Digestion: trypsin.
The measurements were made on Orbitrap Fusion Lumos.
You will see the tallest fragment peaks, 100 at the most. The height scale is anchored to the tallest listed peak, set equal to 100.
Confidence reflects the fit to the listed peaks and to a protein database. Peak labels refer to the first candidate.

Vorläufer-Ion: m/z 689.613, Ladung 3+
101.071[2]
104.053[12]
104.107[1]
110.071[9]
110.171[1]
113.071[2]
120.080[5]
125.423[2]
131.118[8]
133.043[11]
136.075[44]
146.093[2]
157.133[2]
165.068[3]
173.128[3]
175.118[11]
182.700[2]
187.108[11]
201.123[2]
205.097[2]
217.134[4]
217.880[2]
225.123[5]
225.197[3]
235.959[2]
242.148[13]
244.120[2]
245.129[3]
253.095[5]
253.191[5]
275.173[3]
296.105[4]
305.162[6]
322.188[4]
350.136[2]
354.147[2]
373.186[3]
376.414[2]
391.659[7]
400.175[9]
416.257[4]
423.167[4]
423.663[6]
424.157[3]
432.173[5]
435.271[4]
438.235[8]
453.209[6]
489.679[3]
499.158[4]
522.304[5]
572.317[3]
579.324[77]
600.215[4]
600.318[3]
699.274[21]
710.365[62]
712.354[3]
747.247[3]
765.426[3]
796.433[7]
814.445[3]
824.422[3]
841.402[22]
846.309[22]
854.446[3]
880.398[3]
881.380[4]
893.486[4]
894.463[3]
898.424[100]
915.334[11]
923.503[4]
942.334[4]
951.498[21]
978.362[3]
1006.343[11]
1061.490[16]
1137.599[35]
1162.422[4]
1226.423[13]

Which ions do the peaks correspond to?
y1 at 175.118, y2 at 322.188, y3 at 435.271, y4 at 522.304, y5 at 579.324, y6 at 710.365, y7 at 841.402, y8 at 898.424, y9 at 1061.490, b2 at 201.123, b4 at 453.209, b6 at 699.274, b7 at 846.309, b7²⁺ at 423.663, b8 at 1006.343, b10 at 1226.423, y2-NH3 at 305.162, b10-CH4SO at 1162.422, a2 at 173.128, HDMD internal at 499.158, imm M at 104.053, imm H at 110.071, imm F at 120.080, imm C(cam) at 133.043, imm Y at 136.075

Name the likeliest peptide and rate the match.
  VTHDMDM[Oxidation]C[Carbamidomethyl]YGMMGSLFR (highly likely, 95%)

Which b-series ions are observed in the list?
b2, b4, b6, b7, b8 and b10.

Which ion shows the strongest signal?
The identity of the m/z 898.424 peak is y8: the last 8 residues (GMMGSLFR), charge 1+.

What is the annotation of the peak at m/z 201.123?
The annotation at m/z 201.123 is b2, which stands for the first 2 residues (VT), charge 1+.